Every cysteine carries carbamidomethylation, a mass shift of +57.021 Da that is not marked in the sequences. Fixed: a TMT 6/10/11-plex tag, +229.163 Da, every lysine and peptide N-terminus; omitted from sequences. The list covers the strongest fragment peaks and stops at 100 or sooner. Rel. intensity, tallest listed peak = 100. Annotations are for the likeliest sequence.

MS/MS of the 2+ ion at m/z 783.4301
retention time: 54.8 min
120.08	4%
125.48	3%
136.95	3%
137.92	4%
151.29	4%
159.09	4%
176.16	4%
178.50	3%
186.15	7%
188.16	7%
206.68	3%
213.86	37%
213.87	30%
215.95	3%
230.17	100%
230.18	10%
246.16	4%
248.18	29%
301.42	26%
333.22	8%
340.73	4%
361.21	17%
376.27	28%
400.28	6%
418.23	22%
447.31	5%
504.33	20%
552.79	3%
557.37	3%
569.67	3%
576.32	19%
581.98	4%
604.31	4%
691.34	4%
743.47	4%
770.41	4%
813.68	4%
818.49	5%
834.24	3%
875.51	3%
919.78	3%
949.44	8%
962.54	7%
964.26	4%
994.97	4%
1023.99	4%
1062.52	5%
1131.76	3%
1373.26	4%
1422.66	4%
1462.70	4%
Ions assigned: 376.27 y1; 447.31 y2; 504.33 y3; 818.49 y7; 875.51 y8; 962.54 y9; 361.21 b1; 418.23 b2; 604.31 b3; 691.34 b4; 949.44 b8; 1062.52 b9; 333.22 a1; 576.32 a3; 159.09 imm(W); 230.17 cleaved tag
Rank 1: MGWSGSGGLGAK (prob. 99%)
PTMs: only the fixed ones
Elemental formula: C63[13C]8H114N16[15N]2O19S
Monoisotopic mass: 1564.8437 Da
Precursor mass error: +1.2 ppm
Source protein: Calcium homeostasis endoplasmic reticulum protein (Cherp, Q8CGZ0)
Protein positions: 861-872
Organism: Mus musculus

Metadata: Derived from Mus musculus. Digestion was done with trypsin. Instrument: Q Exactive HF (fragmentation by HCD).